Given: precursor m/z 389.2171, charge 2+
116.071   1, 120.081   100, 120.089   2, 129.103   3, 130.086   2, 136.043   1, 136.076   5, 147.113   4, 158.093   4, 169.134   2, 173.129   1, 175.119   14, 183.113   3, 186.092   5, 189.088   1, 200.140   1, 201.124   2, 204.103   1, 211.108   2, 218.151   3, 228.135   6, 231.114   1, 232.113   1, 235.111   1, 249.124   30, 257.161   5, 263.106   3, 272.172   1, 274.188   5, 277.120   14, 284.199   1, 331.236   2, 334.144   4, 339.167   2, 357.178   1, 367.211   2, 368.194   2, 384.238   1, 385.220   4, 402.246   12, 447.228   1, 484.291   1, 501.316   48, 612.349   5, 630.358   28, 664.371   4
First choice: FEAAALR
Probability: 70%
Peak labels:
mz,ion
120.081,immonium F
158.093,y1-NH3
175.119,y1
249.124,a2
277.120,b2
484.291,y5-NH3
501.316,y5
612.349,y6-H2O
630.358,y6

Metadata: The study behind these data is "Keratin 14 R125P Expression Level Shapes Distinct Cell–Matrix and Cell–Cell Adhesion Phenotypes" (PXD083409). Sampled organism(s): Homo sapiens. Cells grown 72 h, crosslinked with DTBP, lysed in RIPA, cell bodies washed off, adhesion complexes scraped, acetone-precipitated, in-gel trypsin digested; nanoLC-MS/MS (UltiMate 3000, Q Exactive HF, 60 min gradient), Mascot/Scaffold spectral counting. Sample conditions: material: integrin adhesion complexes from keratinocytes; time: 72 h culture; extract: DTBP-crosslinked integrin adhesion complex isolation, in-gel trypsin digestion. Cleavage enzyme: trypsin. Spectrometer: Q Exactive HF.